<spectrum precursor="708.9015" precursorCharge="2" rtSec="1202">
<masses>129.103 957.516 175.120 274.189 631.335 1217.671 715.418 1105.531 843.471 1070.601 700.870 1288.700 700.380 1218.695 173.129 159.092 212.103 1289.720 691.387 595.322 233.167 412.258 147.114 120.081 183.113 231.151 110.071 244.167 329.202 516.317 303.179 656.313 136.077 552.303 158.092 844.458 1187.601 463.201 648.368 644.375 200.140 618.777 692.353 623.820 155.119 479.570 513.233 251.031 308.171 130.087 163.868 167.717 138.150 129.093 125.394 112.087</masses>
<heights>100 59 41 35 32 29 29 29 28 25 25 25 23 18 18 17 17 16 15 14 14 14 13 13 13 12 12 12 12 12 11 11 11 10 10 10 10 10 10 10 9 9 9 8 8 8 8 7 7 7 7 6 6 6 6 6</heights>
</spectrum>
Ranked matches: {"KAFLNQAQIEVR": "high, 99%"}
Mods: none; Formula: C63H105N19O18; Share of listed intensity explained: 38%; Bond coverage: 10 of 11; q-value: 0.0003; Protein: Dual specificity tyrosine-phosphorylation-regulated kinase 1A (DYRK1A, Q13627); Residues: 194-205; Protein's organism: Homo sapiens; Precursor neutral mass: 1415.788 Da; Order taken from the database: I9-E10
Fragment ions:
175.120 → y1
274.189 → y2
516.317 → y4
644.375 → y5
715.418 → y6
843.471 → y7
957.516 → y8
1070.601 → y9
1217.671 → y10
1288.700 → y11
200.140 → b2
158.092 → y1-NH3
183.113 → b2-NH3
329.202 → b3-H2O
112.087 → R-NH3 immonium
120.081 → F immonium

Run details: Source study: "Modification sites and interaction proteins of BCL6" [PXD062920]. Organism: Homo sapiens. Experimental condition: material: BCL6 immunocomplex gel band; extract: BCL6 immunoprecipitation, in-gel trypsin digest; treatment: bait: BCL6. The peptides result from digestion with trypsin. The mass spectrometer used was Orbitrap Fusion Lumos, with HCD as the fragmentation method.